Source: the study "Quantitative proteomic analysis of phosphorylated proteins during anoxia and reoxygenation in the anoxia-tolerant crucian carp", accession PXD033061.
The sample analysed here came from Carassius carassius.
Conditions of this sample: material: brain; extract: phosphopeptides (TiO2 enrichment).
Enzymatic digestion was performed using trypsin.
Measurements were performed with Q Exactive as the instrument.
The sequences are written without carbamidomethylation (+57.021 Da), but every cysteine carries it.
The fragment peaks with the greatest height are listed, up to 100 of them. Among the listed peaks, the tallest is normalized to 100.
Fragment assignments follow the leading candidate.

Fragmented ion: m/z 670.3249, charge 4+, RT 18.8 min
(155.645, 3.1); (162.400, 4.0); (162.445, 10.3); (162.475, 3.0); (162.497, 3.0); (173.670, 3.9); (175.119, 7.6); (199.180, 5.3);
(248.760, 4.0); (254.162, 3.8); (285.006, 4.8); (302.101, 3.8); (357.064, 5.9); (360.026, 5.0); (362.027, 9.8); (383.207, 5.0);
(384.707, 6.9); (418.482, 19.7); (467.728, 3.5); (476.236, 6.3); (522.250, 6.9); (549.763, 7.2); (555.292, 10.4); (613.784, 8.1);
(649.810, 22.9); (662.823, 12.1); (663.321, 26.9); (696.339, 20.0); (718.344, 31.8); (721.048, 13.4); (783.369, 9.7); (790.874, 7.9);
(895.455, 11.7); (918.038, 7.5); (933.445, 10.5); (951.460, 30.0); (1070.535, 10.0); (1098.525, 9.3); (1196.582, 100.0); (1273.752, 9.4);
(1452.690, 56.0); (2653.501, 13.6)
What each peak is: 175.119 is y1+; 254.162 is b2+; 383.207 is b3+; 384.707 is y7++; 467.728 is b9-NH3++; 476.236 is b9++; 549.763 is b10++; 555.292 is y5+; 662.823 is y13++; 696.339 is b6+; 718.344 is y14-NH3++; 790.874 is y15++; 933.445 is b9-H2O+; 951.460 is b9+; 1070.535 is a10+; 1098.525 is b10+; 1196.582 is y12+; 1452.690 is y14+
Sequences that fit:
- RPEQQGPTGFQQQGGQGEGRPPADR (confidence 90%)
Precursor mass error: -0.0 ppm
Explained intensity: 61%
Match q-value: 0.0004
Protein: Plasminogen activator inhibitor 1 RNA-binding protein-like isoform X1 (LOC113050497, A0A6P6KBJ5)
Protein positions: 92-116
Observed mass: 2677.270 Da
Order not fixed by the main ion series: R1-P2, Q4-G6, P7-G9, G14-E18, G19-R20, P21-D24